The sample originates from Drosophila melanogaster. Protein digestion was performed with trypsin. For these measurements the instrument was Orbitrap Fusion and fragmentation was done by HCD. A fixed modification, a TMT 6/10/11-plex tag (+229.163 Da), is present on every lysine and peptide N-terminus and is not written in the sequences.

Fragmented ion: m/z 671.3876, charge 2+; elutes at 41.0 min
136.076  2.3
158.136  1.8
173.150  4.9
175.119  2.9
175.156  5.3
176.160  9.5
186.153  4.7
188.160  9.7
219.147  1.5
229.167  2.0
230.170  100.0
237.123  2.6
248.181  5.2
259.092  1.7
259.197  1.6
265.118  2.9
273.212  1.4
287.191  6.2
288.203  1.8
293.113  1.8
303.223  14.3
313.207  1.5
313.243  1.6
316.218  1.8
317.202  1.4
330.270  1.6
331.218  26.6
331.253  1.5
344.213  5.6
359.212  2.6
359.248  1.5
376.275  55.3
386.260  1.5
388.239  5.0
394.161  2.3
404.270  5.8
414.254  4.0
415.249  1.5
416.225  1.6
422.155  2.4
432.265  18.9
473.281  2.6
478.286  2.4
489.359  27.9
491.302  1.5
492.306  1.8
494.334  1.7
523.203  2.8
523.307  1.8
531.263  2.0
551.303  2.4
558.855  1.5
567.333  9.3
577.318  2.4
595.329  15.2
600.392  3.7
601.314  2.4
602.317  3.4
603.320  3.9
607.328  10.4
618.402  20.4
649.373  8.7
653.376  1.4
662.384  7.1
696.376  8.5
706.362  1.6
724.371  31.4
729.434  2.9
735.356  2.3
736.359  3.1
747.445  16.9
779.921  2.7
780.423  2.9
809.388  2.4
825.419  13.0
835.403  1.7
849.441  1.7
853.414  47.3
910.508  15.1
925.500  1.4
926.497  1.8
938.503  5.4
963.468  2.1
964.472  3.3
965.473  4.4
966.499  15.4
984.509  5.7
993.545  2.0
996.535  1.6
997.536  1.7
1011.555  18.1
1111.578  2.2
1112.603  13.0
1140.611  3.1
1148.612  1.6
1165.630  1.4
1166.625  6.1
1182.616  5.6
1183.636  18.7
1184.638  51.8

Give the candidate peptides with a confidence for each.
1. TTYEEIK - high, 99%

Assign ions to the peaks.
y1 +K (376.275), y2 +I (489.359), y3 +E (618.402), y4 +E (747.445), y5 +Y (910.508), y6 +T (1011.555), b1 +T (331.218), b2 +T (432.265), b3 +Y (595.329), b4 +E (724.371), b5 +E (853.414), b6 +I (966.499), y1-NH3 (359.248), y3-H2O (600.392), y4-H2O (729.434), y6-H2O (993.545), b2-H2O (414.254), b3-H2O (577.318), b4-H2O (706.362), b5-H2O (835.403), a1 (303.223), a2 (404.270), a3 (567.333), a4 (696.376), a5 (825.419), a6 (938.503), precursor-H2O++ (662.384), int. TY-CO (237.123), int. EE (259.092), int. TY (265.118), int. YE (293.113), int. TYE (394.161), int. YEE (422.155), int. TYEE (523.203), imm. Y (136.076), cleaved tag (230.170)

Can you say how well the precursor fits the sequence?
Taking 671.3869 as the calculated m/z, the error equals +1.0 ppm.

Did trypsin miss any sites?
None were missed.

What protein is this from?
Cofilin/actin-depolymerizing factor homolog (tsr, P45594), residues 13 to 19.